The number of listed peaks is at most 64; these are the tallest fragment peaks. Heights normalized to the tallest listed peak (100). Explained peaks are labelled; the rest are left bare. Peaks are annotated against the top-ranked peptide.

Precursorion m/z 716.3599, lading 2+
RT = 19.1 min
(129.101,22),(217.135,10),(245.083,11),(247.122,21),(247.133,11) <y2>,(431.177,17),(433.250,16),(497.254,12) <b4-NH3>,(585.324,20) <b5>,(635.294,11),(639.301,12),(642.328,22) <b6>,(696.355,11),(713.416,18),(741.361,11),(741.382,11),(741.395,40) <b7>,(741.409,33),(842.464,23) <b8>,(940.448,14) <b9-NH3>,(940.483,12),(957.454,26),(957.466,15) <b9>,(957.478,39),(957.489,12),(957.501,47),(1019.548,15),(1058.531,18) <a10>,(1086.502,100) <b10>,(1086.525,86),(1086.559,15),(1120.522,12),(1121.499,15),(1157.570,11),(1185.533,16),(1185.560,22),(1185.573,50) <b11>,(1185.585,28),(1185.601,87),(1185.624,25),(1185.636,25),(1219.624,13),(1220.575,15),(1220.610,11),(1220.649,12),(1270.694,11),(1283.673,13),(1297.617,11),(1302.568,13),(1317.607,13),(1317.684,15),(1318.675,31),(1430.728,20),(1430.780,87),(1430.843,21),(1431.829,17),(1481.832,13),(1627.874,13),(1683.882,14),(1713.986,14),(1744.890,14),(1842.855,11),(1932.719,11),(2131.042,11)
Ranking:
  RLDEAGVTDEVLD 0.99
Formula: C59H98N16O25
Share of listed intensity explained: 23%
Cleavages seen: 7 of 12
Precursor neutral mass: 1430.705 Da
Stretches of unproven order: R1-A5, L12-D13

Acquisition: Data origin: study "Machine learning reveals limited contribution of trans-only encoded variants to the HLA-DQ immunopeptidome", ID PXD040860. The sample is from Homo sapiens. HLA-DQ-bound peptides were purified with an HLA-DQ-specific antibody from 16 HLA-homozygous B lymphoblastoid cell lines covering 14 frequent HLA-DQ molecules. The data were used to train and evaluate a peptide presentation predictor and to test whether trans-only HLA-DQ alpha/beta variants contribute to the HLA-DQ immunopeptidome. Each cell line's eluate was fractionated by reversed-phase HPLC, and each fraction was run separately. Recorded for this sample: run type: fraction series; strain: IHW09063; material: HLA-homozygous B lymphoblastoid cells; medium: RPMI with 15% fetal bovine serum and sodium pyruvate; extract: HLA-DQ-bound peptides (SPVL3 antibody affinity eluate); fraction: RP-HPLC fraction 20. These are peptides measured without any protease digest. Instrument | TripleTOF 5600.